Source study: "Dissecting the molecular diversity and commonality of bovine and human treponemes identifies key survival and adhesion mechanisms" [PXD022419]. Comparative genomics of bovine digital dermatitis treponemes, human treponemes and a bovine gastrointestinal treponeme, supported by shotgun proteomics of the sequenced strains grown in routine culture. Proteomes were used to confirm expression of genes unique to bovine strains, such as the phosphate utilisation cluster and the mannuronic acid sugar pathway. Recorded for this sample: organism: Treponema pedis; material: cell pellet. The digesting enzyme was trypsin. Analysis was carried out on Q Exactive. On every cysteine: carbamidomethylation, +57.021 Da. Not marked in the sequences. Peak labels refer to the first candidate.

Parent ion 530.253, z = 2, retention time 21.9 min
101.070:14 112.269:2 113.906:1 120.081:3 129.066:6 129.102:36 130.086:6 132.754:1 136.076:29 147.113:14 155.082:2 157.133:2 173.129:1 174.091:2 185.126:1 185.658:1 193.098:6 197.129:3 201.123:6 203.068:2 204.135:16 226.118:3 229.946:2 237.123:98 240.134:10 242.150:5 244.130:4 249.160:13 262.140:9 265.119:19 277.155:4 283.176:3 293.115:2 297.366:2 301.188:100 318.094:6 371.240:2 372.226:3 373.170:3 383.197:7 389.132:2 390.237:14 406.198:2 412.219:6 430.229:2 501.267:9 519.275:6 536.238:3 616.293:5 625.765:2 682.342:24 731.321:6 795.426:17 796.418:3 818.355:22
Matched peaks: a2 at 101.070, b2 at 129.066, y1-H2O at 129.102, y1-NH3 at 130.086, y1 at 147.113, y2 at 204.135, b3 at 242.150, y3-H2O at 283.176, y3 at 301.188, internal-SDD at 318.094, internal-SDDA at 389.132, y4-H2O at 412.219, y4 at 430.229, y5 at 501.267, y6 at 616.293, y7 at 731.321, y8 at 818.355
Best candidate: GALSDDAEPGK
Est. probability: 99%
Modifications: none
Molecular formula: C43H70N12O19
Matched intensity: 45%
From protein: Lipoprotein (TPE_0335, S6A2N4)
Protein positions: 52-62
Order not fixed by the main ion series: G1-A2
Likely also present: TYIYEKDK, charge 2, m/z 530.27; its peaks: y2 at 262.140, b2 at 265.119, y3 at 390.237, y4 at 519.275, y5 at 682.342, y6 at 795.426